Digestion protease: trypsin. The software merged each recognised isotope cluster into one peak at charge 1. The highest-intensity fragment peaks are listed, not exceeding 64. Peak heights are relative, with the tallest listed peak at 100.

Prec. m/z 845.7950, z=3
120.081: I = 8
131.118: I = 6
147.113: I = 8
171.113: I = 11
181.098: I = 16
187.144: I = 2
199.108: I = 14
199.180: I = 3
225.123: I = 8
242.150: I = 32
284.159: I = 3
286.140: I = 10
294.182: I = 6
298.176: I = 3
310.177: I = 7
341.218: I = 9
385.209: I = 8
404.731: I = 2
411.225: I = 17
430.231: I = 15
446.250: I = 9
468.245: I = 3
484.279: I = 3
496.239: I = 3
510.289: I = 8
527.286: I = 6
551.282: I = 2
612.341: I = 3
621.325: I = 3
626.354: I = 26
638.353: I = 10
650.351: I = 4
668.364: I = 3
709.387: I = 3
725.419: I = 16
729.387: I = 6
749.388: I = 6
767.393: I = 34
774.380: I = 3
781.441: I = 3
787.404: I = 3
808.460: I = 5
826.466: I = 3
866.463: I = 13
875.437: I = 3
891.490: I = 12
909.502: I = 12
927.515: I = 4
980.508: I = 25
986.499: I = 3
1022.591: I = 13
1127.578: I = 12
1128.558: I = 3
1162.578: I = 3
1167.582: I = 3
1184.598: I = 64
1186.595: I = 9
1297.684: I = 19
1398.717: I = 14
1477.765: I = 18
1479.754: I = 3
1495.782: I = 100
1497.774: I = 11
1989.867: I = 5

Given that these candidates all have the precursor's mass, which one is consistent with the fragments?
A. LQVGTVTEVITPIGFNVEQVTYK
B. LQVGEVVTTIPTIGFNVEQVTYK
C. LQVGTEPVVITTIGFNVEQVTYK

The peptide is LQVGEVVTTIPTIGFNVEQVTYK (B).

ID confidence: firm
What each peak is:
120.081,immonium F
147.113,y(1)+
171.113,int. IG
181.098,int. PT-H2O
199.108,int. PT
225.123,b(2)-NH3+
242.150,b(2)+
286.140,int. VGE
310.177,y(2)+
341.218,b(3)+
385.209,int. VGEV
411.225,y(3)+
510.289,y(4)+
527.286,b(5)+
621.325,y(5)-NH3+
626.354,b(6)+
638.353,y(5)+
725.419,b(7)+
749.388,y(6)-H2O+
767.393,y(6)+
808.460,b(8)-H2O+
826.466,b(8)+
866.463,y(7)+
909.502,b(9)-H2O+
927.515,b(9)+
980.508,y(8)+
1022.591,b(10)-H2O+
1127.578,y(9)+
1167.582,y(10)-NH3+
1184.598,y(10)+
1297.684,y(11)+
1398.717,y(12)+
1477.765,y(13)-H2O+
1495.782,y(13)+